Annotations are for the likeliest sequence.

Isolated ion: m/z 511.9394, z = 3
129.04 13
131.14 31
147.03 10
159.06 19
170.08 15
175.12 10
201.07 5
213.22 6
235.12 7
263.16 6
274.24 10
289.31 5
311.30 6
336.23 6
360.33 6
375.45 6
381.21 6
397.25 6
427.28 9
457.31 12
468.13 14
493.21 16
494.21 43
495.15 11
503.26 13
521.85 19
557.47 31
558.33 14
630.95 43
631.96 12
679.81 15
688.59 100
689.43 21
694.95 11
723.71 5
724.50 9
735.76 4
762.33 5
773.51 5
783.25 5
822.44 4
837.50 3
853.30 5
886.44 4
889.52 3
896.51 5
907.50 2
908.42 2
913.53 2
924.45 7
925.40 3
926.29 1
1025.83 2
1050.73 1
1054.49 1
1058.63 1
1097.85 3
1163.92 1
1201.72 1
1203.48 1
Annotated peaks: y1 +R = 175.12, y5 2+ = 336.23, y7 +LE = 913.53, y7 2+ = 457.31, y8 2+ +E = 521.85, y9 2+ +A = 557.47, y10 2+ +F = 630.95, y11 2+ +D = 688.59, b2 +SA = 159.06, b3 +D = 274.24, b6 2+ +FAE = 311.30, y7-NH3 = 896.51, a2 = 131.14
Peptide: SADFAELEVLRQR (confidence 99%)
Mods: none; Formula: C66H108N20O22; Calculated mass: 1532.7947 Da; Backbone bonds with an ion: 7 of 12; Source protein: Protein timeless homolog (TIMELESS, Q9UNS1); Organism: Homo sapiens; Neutral mass: 1532.796 Da; Order not fixed by the main ion series: S1-A2, L7-E8, V9-Q12

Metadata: The sample was prepared from Homo sapiens. The sample: strain: HEK293T; material: cells; extract: GFP-Trap immunoprecipitate, on-bead tryptic digest. Digestion enzyme: trypsin. Fragmentation: HCD; instrument: Orbitrap Fusion. Fragment tolerance: 0.5 m/z.